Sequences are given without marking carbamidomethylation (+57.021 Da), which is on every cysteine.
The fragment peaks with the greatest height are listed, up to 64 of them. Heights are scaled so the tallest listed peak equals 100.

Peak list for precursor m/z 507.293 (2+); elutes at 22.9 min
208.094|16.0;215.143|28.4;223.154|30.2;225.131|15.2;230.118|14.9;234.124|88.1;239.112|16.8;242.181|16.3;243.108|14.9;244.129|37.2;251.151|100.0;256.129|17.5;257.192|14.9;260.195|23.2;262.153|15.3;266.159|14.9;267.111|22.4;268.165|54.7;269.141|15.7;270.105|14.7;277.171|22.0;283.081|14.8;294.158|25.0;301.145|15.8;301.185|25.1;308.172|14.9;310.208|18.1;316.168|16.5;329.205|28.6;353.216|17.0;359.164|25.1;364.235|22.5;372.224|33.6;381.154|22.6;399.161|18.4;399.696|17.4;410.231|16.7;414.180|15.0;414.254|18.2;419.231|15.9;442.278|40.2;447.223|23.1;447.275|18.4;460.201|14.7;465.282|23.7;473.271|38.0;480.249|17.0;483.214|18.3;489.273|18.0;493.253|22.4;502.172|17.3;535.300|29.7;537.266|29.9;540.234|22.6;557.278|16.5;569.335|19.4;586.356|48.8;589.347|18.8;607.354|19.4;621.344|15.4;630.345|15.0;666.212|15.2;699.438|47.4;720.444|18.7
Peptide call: LHLLTAAM(ox)K (confidence 85%)
Modifications: oxidation on M8
Chemical formula: C45H80N12O12S
Monoisotopic mass: 1012.5739 Da
Explained intensity: 27%
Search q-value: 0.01
Precursor neutral mass: 1012.571 Da
Order not shown by the fragments: L1-H2, T5-A7, M8-K9
Assigned peaks: a2 = 223.154, b2 = 251.151, y5 2+ = 269.141, y3-CH4SO = 301.185, b3 = 364.235, y4-CH4SO = 372.224, y5-CH4SO = 473.271, y5 = 537.266, y6-CH4SO = 586.356, y7-CH4SO = 699.438, b7 = 720.444

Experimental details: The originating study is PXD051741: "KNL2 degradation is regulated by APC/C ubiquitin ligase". Organism: Arabidopsis thaliana. The study asks how the kinetochore protein KNL2 is degraded in Arabidopsis and tests the role of the APC/C ubiquitin ligase. Tagged KNL2 was affinity-purified from Arabidopsis suspension cells, and the co-purified proteins were identified by gel-based LC-MS/MS to find interaction partners, including ubiquitin-pathway proteins. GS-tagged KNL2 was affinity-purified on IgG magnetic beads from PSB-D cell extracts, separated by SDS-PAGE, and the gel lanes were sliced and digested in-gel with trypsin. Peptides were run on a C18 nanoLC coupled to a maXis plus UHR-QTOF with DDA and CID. Sample details: extract: IgG bead affinity purification, in-gel tryptic digest. Digestion protease: trypsin. Recorded on maXis.